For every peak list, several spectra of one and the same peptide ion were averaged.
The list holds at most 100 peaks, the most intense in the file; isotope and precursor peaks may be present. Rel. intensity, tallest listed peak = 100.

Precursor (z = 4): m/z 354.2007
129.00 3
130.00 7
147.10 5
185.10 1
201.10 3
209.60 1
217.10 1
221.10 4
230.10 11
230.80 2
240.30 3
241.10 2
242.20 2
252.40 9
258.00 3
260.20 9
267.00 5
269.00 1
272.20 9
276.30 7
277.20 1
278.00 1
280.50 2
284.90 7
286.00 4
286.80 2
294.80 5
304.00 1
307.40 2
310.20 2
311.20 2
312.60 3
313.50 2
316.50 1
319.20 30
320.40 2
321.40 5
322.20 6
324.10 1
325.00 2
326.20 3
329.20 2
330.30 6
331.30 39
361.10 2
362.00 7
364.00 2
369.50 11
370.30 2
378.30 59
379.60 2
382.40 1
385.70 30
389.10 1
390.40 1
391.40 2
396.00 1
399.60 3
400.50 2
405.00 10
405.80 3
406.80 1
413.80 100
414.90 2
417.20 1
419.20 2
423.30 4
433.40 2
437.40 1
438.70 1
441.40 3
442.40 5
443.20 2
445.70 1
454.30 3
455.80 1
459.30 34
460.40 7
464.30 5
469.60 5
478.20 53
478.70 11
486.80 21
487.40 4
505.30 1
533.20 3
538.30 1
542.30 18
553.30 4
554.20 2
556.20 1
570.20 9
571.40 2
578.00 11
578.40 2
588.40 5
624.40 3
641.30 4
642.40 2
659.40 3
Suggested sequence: RKAEQAAAEQALK, firm
Mods: none; Formula: C59H104N20O20; Share of listed intensity explained: 64%; Source protein: Ribonuclease 3 (rnc, P0A7Y0); Protein positions: 209-221; Order not shown by the fragments: R1-A7
Ions assigned: 147.10 y1, 230.10 y4++, 260.20 y2, 319.20 b9+++, 331.30 y3, 369.50 b7-H2O++, 378.30 b7++, 385.70 b11+++, 405.00 b8-H2O++, 413.80 b8++, 459.30 y4, 460.40 y4 13C, 478.20 b9++, 542.30 b10++, 570.20 y5-H2O, 578.00 b11++, 588.40 y5, 659.40 y6

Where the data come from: The sample was prepared from Escherichia coli. Fragmentation method: CID. Fragments were measured at unit resolution, so match them within 0.5 m/z.